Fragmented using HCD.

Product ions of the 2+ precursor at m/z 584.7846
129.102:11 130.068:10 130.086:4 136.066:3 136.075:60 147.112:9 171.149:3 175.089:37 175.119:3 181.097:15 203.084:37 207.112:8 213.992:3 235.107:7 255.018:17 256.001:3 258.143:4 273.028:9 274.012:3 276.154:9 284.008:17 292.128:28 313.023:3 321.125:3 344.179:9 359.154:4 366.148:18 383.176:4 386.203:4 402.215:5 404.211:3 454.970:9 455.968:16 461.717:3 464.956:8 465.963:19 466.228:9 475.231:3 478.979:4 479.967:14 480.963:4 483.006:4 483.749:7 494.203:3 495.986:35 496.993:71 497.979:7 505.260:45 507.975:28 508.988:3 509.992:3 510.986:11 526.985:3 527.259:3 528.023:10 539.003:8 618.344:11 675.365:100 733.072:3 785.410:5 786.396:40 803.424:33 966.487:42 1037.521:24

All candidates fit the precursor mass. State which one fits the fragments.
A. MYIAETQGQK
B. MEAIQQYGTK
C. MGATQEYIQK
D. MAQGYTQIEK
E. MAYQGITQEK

Pick E, MAYQGITQEK. Matched b and y ion counts: 2 for A, 2 for B, 2 for C, 7 for D and 14 for E.

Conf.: almost certain
Interpreted peaks:
| m/z | ion |
|---|---|
| 129.102 | y1-H2O |
| 130.086 | y1-NH3 |
| 136.075 | immonium Y |
| 147.112 | y1 |
| 175.089 | a2 |
| 203.084 | b2 |
| 207.112 | int. AY-CO |
| 235.107 | int. AY |
| 258.143 | y2-H2O |
| 276.154 | y2 |
| 292.128 | int. YQ |
| 359.154 | int. TQE |
| 366.148 | b3 |
| 386.203 | y3-H2O |
| 402.215 | y7^2 |
| 404.211 | y3 |
| 475.231 | y8-NH3^2 |
| 483.749 | y8^2 |
| 494.203 | b4 |
| 505.260 | y4 |
| 618.344 | y5 |
| 675.365 | y6 |
| 785.410 | y7-H2O |
| 786.396 | y7-NH3 |
| 803.424 | y7 |
| 966.487 | y8 |
| 1037.521 | y9 |